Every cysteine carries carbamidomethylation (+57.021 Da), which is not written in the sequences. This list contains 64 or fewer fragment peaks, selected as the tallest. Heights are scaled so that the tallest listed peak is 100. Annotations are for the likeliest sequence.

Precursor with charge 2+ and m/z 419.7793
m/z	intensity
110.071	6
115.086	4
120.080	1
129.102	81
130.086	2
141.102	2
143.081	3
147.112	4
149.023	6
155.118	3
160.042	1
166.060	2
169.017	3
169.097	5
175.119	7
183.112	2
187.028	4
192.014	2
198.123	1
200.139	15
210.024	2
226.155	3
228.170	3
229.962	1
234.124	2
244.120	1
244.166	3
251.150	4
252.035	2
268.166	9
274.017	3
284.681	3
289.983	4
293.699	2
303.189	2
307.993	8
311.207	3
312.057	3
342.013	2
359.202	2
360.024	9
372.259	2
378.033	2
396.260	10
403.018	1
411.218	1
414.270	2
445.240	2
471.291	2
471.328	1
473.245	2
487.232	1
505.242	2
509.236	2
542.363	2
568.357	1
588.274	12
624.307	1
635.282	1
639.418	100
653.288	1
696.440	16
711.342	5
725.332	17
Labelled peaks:
  147.112 y1
  244.166 y2
  372.259 y3
  471.328 y4
  542.363 y5
  639.418 y6
  200.139 b2
  129.102 y1-H2O
  130.086 y1-NH3
  226.155 y2-H2O
  183.112 b2-NH3
  268.166 internal PAV
  396.260 internal KPAV
Rank 1: AKPAVKPK [99%]
Modifications: none | Formula: C39H71N11O9 | Calculated mass: 837.5436 Da | Explained intensity: 57% | Backbone bonds with an ion: 6 of 7 | Precursor neutral mass: 837.544 Da

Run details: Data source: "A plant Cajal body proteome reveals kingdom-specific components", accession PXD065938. The sample was taken from Nicotiana benthamiana. Recorded for this sample: material: leaf nuclear fractions and isolated Cajal bodies; extract: fluorescence-activated sorted nuclei and particles, crosslink reversed; method: label-free, Orbitrap Exploris 480, top20 HCD; pooled peak list. For digestion, trypsin was used. Processing: isotope clusters collapsed and converted to charge 1; other peaks left as measured.